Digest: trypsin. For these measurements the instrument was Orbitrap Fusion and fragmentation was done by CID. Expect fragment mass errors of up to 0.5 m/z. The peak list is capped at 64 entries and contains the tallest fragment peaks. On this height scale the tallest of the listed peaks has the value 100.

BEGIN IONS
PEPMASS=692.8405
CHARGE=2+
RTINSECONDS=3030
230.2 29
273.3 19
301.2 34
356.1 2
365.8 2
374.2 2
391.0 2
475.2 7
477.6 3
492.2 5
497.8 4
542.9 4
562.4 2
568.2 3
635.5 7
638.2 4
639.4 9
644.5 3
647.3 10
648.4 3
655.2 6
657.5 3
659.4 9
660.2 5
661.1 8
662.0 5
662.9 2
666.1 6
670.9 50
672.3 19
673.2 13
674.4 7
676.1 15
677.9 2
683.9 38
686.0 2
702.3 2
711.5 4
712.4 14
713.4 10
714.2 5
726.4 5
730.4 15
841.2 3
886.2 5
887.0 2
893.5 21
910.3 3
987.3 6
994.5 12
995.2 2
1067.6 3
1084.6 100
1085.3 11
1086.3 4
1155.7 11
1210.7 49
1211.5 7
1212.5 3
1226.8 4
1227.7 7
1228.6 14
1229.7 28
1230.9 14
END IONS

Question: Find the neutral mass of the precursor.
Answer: 1383.666 Da. Working: subtract the proton mass 1.00728 from the m/z, then multiply by 2.

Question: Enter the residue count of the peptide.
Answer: Its length is 10 residues.

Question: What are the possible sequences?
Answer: [+229.1629]-APTC[+57.0215]AYTTDR, confident

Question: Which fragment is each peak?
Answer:
273.3 a(1)
301.2 b(1)
374.2 y(3)-NH3
475.2 y(4)-NH3
492.2 y(4)
542.9 y(9)^2
659.4 b(4)
660.2 b(4) 13C
683.9 parent-H2O^2
712.4 b(5)-H2O
726.4 y(6)
730.4 b(5)
893.5 b(6)
994.5 b(7)
1084.6 y(9)
1210.7 b(9)
1211.5 b(9) 13C